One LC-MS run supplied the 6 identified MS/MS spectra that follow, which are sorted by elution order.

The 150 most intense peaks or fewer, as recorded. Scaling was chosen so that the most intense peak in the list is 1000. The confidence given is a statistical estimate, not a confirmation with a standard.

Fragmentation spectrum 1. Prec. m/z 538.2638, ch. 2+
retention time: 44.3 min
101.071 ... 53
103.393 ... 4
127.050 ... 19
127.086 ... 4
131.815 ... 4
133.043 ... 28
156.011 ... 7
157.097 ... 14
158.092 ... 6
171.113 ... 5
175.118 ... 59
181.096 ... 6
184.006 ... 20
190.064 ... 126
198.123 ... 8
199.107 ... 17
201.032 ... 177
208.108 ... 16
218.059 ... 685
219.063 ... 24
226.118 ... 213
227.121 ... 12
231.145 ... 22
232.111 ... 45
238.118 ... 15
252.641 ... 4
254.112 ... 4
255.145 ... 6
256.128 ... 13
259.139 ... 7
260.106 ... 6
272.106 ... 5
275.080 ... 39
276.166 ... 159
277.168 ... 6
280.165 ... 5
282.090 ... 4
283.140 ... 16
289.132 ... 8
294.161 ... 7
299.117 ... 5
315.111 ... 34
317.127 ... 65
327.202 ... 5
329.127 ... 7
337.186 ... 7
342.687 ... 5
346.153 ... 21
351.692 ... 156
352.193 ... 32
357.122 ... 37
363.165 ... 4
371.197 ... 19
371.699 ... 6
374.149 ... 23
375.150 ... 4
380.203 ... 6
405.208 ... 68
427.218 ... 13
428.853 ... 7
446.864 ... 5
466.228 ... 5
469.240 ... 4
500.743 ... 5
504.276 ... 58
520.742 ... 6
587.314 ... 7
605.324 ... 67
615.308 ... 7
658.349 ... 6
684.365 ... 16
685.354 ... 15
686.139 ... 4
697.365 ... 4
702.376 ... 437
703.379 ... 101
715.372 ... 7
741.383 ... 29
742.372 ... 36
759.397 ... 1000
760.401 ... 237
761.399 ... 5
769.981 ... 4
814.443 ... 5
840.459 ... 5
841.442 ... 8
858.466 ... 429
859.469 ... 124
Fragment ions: 175.118 (y(1)) | 276.166 (y(2)) | 405.208 (y(3)) | 504.276 (y(4)) | 605.324 (y(5)) | 702.376 (y(6)) | 351.692 (y(6) 2+) | 759.397 (y(7)) | 380.203 (y(7) 2+) | 858.466 (y(8)) | 218.059 (b(2)) | 317.127 (b(3)) | 374.149 (b(4)) | 158.092 (y(1)-NH3) | 259.139 (y(2)-NH3) | 587.314 (y(5)-H2O) | 294.161 (y(5)-H2O 2+) | 684.365 (y(6)-H2O) | 685.354 (y(6)-NH3) | 342.687 (y(6)-H2O 2+) | 741.383 (y(7)-H2O) | 742.372 (y(7)-NH3) | 371.197 (y(7)-H2O 2+) | 840.459 (y(8)-H2O) | 841.442 (y(8)-NH3) | 500.743 (y(9)-H2O 2+) | 299.117 (b(3)-H2O) | 190.064 (a(2)) | 289.132 (a(3)) | 346.153 (a(4)) | 157.097 (internal-VG) | 171.113 (internal-PT-CO) | 181.096 (internal-PT-H2O) | 199.107 (internal-PT) | 232.111 (internal-C[Carbamidomethyl]V-CO) | 238.118 (internal-GPT-H2O) | 256.128 (internal-GPT) | 260.106 (internal-C[Carbamidomethyl]V) | 427.218 (internal-PTVE) | 133.043 (immonium C(cam)) | 219.063 (b(2) M+1) | 277.168 (y(2) M+1) | 352.193 (y(6) 2+ M+1) | 371.699 (y(7)-H2O 2+ M+1) | 375.150 (b(4) M+1) | 703.379 (y(6) M+1) | 760.401 (y(7) M+1) | 761.399 (y(7) M+2) | 859.469 (y(8) M+1)
First choice: GC[Carbamidomethyl]VGPTVETR
Est. probability: 0.99
Alternative assignments: -
Mods: carbamidomethylation on C2 | Formula: C43H74N14O16S

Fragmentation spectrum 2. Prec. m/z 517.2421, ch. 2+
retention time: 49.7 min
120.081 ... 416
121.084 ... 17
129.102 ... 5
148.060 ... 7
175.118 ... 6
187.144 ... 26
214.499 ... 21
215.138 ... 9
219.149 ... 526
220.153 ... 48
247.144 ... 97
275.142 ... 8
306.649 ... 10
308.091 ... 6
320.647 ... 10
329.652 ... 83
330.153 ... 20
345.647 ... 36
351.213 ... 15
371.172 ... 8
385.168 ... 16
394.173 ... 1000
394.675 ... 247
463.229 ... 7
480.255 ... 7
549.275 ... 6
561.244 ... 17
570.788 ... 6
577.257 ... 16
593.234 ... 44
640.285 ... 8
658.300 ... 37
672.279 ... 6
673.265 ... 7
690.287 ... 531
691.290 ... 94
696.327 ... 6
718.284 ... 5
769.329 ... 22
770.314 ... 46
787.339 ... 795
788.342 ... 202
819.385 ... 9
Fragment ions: 148.060 (y(1)) | 308.091 (y(2)) | 593.234 (y(4)) | 690.287 (y(5)) | 345.647 (y(5) 2+) | 787.339 (y(6)) | 394.173 (y(6) 2+) | 247.144 (b(2)) | 672.279 (y(5)-H2O) | 673.265 (y(5)-NH3) | 769.329 (y(6)-H2O) | 770.314 (y(6)-NH3) | 385.168 (y(6)-H2O 2+) | 219.149 (a(2)) | 351.213 (internal-PPR) | 480.255 (internal-PPRE) | 640.285 (internal-PPREC[Carbamidomethyl]) | 120.081 (immonium F) | 121.084 (immonium F M+1) | 220.153 (a(2) M+1) | 394.675 (y(6) 2+ M+1) | 691.290 (y(5) M+1) | 788.342 (y(6) M+1)
First choice: FVPPREC[Carbamidomethyl]E
Est. probability: 0.90
Alternative assignments: -
Mods: carbamidomethylation on C7 | Formula: C45H68N12O14S

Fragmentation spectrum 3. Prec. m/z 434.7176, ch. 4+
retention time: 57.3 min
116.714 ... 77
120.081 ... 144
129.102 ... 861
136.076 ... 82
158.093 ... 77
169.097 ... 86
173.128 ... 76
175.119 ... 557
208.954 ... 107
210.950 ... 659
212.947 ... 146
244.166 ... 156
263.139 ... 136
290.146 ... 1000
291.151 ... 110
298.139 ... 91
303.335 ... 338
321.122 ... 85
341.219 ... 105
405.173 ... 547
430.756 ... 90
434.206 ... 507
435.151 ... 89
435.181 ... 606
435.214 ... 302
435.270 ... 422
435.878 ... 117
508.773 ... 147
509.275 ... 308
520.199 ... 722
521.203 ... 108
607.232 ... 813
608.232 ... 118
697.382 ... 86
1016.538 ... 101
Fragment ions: 175.119 (y(1)) | 290.146 (y(2)) | 405.173 (y(3)) | 520.199 (y(4)) | 607.232 (y(5)) | 1016.538 (b(9)) | 508.773 (b(9) 2+) | 158.093 (y(1)-NH3) | 169.097 (internal-PA) | 298.139 (internal-PAE) | 120.081 (immonium F) | 291.151 (y(2) M+1) | 521.203 (y(4) M+1) | 608.232 (y(5) M+1)
First choice: IKSKDFPAEISDDDR
Est. probability: 0.90
Alternative assignments: -
Mods: none | Formula: C74H118N20O28

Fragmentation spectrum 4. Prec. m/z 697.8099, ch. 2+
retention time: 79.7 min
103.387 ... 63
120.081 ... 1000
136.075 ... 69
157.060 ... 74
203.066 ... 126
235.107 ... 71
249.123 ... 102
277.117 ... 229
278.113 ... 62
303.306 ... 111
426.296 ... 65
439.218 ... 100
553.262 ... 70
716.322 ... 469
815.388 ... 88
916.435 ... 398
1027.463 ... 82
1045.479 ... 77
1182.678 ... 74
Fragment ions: 439.218 (y(3)) | 553.262 (y(4)) | 716.322 (y(5)) | 815.388 (y(6)) | 916.435 (y(7)) | 1045.479 (y(8)) | 203.066 (b(2)) | 1027.463 (y(8)-H2O) | 249.123 (internal-FE-CO) | 277.117 (internal-FE) | 278.113 (internal-YN) | 120.081 (immonium F) | 136.075 (immonium Y)
First choice: SDFETVYNYEK
Est. probability: 0.99
Alternative assignments: -
Mods: none | Formula: C63H87N13O23

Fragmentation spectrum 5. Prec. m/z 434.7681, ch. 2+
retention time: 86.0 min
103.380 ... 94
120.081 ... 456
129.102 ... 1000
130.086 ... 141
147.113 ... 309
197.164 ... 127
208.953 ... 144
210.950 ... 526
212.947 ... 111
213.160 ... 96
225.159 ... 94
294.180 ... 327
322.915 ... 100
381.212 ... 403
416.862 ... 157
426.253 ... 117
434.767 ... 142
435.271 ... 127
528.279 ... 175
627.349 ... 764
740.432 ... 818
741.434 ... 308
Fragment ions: 147.113 (y(1)) | 294.180 (y(2)) | 381.212 (y(3)) | 528.279 (y(4)) | 627.349 (y(5)) | 740.432 (y(6)) | 129.102 (y(1)-H2O) | 130.086 (y(1)-NH3) | 225.159 (b(2)-NH3) | 426.253 (precursor-NH3 2+) | 434.767 (precursor 2+) | 213.160 (internal-LV) | 120.081 (immonium F) | 435.271 (precursor 2+ M+1) | 741.434 (y(6) M+1)
First choice: KLVFSFK
Est. probability: 0.99
Alternative assignments: -
Mods: none | Formula: C44H69N9O9

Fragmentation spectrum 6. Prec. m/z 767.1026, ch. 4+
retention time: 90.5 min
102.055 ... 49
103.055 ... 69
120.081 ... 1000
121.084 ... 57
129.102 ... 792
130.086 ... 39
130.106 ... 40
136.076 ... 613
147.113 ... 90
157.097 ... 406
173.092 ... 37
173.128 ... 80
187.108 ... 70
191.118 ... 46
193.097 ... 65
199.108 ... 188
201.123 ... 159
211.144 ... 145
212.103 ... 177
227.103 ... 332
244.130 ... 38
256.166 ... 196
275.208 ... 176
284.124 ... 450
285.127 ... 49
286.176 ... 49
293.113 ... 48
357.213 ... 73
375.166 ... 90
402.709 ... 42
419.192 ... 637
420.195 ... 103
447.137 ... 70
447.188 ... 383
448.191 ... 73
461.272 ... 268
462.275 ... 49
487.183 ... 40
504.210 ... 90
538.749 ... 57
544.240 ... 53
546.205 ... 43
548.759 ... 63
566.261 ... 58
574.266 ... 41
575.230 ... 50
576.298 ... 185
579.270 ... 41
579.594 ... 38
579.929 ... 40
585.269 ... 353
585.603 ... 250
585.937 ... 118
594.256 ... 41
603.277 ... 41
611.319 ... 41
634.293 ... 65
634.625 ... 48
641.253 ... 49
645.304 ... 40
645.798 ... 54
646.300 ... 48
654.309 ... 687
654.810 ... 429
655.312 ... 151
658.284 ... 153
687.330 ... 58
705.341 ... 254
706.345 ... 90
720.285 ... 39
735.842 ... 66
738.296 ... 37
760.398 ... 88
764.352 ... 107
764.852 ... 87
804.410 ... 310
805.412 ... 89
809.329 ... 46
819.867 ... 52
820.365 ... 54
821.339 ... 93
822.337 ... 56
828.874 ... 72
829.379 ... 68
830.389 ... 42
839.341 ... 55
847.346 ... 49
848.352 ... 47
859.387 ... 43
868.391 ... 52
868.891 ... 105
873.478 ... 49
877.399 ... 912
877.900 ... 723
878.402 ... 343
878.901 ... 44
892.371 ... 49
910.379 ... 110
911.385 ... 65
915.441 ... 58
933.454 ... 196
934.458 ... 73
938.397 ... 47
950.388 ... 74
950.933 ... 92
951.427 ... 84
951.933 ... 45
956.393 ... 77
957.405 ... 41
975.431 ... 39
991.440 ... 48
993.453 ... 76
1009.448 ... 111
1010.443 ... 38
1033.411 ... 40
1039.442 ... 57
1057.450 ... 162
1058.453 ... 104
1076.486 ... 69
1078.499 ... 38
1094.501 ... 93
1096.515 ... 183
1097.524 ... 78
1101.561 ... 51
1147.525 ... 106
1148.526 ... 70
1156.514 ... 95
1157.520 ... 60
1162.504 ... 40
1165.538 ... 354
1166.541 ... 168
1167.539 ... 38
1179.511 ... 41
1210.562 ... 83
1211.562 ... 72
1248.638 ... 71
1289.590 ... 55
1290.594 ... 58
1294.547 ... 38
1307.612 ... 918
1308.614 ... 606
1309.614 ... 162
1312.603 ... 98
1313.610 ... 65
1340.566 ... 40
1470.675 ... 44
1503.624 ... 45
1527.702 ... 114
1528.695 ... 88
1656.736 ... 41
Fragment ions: 147.113 (y(1)) | 275.208 (y(2)) | 461.272 (y(4)) | 576.298 (y(5)) | 705.341 (y(6)) | 804.410 (y(7)) | 402.709 (y(7) 2+) | 933.454 (y(8)) | 1096.515 (y(9)) | 548.759 (y(9) 2+) | 1210.562 (y(10)) | 1307.612 (y(11)) | 654.309 (y(11) 2+) | 1470.675 (y(12)) | 735.842 (y(12) 2+) | 1527.702 (y(13)) | 764.352 (y(13) 2+) | 1656.736 (y(14)) | 828.874 (y(14) 2+) | 877.399 (y(15) 2+) | 585.269 (y(15) 3+) | 950.933 (y(16) 2+) | 634.293 (y(16) 3+) | 157.097 (b(2)) | 256.166 (b(3)) | 357.213 (b(4)) | 993.453 (b(9)) | 1094.501 (b(10)) | 1165.538 (b(11)) | 1312.603 (b(12)) | 130.086 (y(1)-NH3) | 687.330 (y(6)-H2O) | 915.441 (y(8)-H2O) | 1078.499 (y(9)-H2O) | 1289.590 (y(11)-H2O) | 1290.594 (y(11)-NH3) | 645.304 (y(11)-H2O 2+) | 645.798 (y(11)-NH3 2+) | 819.867 (y(14)-H2O 2+) | 868.391 (y(15)-H2O 2+) | 868.891 (y(15)-NH3 2+) | 1076.486 (b(10)-H2O) | 538.749 (b(10)-H2O 2+) | 1147.525 (b(11)-H2O) | 574.266 (b(11)-H2O 2+) | 1294.547 (b(23)-NH3 2+) | 129.102 (a(2)) | 173.092 (internal-TA) | 173.128 (internal-VT-CO) | 199.108 (internal-PE-CO) | 201.123 (internal-VT) | 212.103 (internal-PN) | 227.103 (internal-PE) | 244.130 (internal-DK) | 284.124 (internal-PEG) | 293.113 (internal-YE) | 375.166 (internal-YPN) | 447.137 (internal-TDDD) | 447.188 (internal-PEGY) | 504.210 (internal-PNYE) | 544.240 (internal-PEGYP) | 603.277 (internal-PNYEV) | 658.284 (internal-PEGYPN) | 102.055 (immonium E) | 120.081 (immonium F) | 136.076 (immonium Y) | 121.084 (immonium F M+1) | 130.106 (a(2) M+1) | 285.127 (internal-PEG M+1) | 448.191 (internal-PEGY M+1) | 462.275 (y(4) M+1) | 585.603 (y(15) 3+ M+1) | 585.937 (y(15) 3+ M+2) | 634.625 (y(16) 3+ M+1) | 646.300 (y(11)-NH3 2+ M+1) | 654.810 (y(11) 2+ M+1) | 655.312 (y(11) 2+ M+2) | 706.345 (y(6) M+1) | 764.852 (y(13) 2+ M+1) | 805.412 (y(7) M+1) | 820.365 (y(14)-H2O 2+ M+1) | 829.379 (y(14) 2+ M+1) | 877.900 (y(15) 2+ M+1) | 878.402 (y(15) 2+ M+2) | 878.901 (y(15) 2+ M+3) | 934.458 (y(8) M+1) | 951.427 (y(16) 2+ M+1) | 951.933 (y(16) 2+ M+2) | 1097.524 (y(9) M+1) | 1148.526 (b(11)-H2O M+1) | 1166.541 (b(11) M+1) | 1167.539 (b(11) M+2) | 1211.562 (y(10) M+1) | 1308.614 (y(11) M+1) | 1309.614 (y(11) M+2) | 1313.610 (b(12) M+1) | 1528.695 (y(13) M+1)
First choice: GVVTDDDKYTAFPEGYPNYEVEDGEKK
Est. probability: 0.99
Alternative assignments: -
Mods: none | Formula: C136H197N31O50

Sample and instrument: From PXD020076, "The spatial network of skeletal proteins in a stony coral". This one is from Stylophora pistillata. The study maps spatial protein–protein interactions among the organic matrix proteins embedded in the skeleton of the stony coral Stylophora pistillata. Cleaned, powdered skeleton was chemically cross-linked with BS3, then decalcified in EDTA, giving EDTA-soluble and EDTA-insoluble protein fractions. Cross-linked peptides were identified by tandem mass spectrometry to build interaction networks. Experimental condition: material: skeleton (cleaned skeletal powder); treatment: BS3 cross-linking; extract: EDTA-soluble skeletal organic matrix. The proteins were cleaved with trypsin. The mass spectrometer was Q Exactive HF.